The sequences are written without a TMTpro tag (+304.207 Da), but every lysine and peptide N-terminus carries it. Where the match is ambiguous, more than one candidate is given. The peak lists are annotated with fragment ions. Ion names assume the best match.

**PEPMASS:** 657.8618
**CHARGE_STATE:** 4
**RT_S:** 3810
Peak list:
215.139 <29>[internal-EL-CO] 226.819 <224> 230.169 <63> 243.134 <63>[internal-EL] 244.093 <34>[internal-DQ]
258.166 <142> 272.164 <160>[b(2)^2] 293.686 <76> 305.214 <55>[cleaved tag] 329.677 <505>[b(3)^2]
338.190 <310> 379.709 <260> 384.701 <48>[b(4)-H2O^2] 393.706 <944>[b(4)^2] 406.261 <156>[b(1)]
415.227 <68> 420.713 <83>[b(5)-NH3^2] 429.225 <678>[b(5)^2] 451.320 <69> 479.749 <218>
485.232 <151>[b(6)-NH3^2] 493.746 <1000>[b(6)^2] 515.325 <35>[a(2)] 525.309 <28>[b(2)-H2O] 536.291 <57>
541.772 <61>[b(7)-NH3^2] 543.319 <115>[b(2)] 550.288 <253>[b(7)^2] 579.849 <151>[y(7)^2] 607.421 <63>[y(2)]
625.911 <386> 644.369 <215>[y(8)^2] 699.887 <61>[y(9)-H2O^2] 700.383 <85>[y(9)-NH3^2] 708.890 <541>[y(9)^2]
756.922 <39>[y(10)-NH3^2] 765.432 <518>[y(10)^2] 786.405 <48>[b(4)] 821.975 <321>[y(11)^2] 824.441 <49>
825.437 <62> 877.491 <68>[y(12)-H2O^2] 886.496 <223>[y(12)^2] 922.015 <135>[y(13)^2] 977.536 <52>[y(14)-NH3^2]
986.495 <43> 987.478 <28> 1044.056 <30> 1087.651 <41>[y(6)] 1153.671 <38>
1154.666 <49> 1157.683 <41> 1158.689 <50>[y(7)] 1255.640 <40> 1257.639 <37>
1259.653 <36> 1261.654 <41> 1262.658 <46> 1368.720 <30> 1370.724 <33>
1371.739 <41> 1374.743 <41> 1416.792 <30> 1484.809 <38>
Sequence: THDQAELIEEATHLEKR
Confidence: near certain
Modified residues: only the fixed ones; Molecular formula: C101[13C]14H188N28[15N]4O37; Mass error: +0.6 ppm; Matched intensity: 73%; Cleavages seen: 12 of 16; From protein: Magnesium transporter MgtE (mgtE, Q6MK67); Protein's organism: Bdellovibrio bacteriovorus; Precursor neutral mass: 2627.418 Da; Residues whose order the peaks leave open: T12-E15, K16-R17

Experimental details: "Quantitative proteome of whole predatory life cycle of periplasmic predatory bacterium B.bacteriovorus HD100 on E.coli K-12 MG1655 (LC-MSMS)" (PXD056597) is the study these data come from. Source organism: Bdellovibrio bacteriovorus HD100. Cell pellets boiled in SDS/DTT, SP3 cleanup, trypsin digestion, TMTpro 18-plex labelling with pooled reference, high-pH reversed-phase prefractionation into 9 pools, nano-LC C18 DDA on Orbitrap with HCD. Conditions of this sample: strain: HD100 and K-12 MG1655; material: cell pellet; genotype: wild type; medium: Ca/HEPES buffer. Proteins were subjected to digestion with trypsin. The peptides were measured on Orbitrap Fusion Lumos.